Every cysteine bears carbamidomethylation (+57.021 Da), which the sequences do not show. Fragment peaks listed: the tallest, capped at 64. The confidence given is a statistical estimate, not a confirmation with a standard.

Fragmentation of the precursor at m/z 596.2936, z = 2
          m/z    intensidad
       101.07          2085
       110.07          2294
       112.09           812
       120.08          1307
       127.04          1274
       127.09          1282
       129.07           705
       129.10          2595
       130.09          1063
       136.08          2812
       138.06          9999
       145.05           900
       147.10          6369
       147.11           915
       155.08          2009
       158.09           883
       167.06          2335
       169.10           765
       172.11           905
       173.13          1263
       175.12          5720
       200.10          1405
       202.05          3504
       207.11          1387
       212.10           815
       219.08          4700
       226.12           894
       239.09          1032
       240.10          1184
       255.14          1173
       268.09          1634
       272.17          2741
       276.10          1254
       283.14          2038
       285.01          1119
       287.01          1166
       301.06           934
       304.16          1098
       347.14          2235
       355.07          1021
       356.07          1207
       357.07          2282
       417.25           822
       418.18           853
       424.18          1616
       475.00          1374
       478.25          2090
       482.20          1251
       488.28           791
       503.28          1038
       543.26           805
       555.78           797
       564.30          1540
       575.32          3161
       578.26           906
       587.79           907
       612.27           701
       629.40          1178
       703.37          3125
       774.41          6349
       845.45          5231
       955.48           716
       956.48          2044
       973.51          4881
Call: AM(ox)QAAQSALER 99%
Chemical formula: C47H82N16O18S
Precursor mass error: +1.1 ppm
Share of listed intensity explained: 42%
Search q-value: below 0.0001
Source protein: Uncharacterized protein (CHLRE_03g144584v5, A0A2K3DV81)
Residues: 11-21
Species: Chlamydomonas reinhardtii
Neutral mass: 1190.573 Da
Order not fixed by the main ion series: A1-M2
Annotation:
y1 175.12
y2 304.16
y3 417.25
y4 488.28
y5 575.32
y6 703.37
y7 774.41
y8 845.45
y9 973.51
b2 219.08
b3 347.14
b4 418.18
y1-NH3 158.09
y9-NH3 956.48
y9-H2O²⁺ 478.25
b2-CH4SO 155.08
b3-CH4SO 283.14
prec-CH4SO²⁺ 564.30
imm. Q 101.07
imm. R-NH3 112.09

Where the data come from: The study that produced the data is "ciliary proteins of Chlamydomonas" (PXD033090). This sample is of Chlamydomonas reinhardtii origin. Sample conditions: strain: 21gr (CC-1690, mt+); genotype: wild type; material: cilia. Digestion enzyme: trypsin. Spectra from Q Exactive HF, fragmentation method HCD.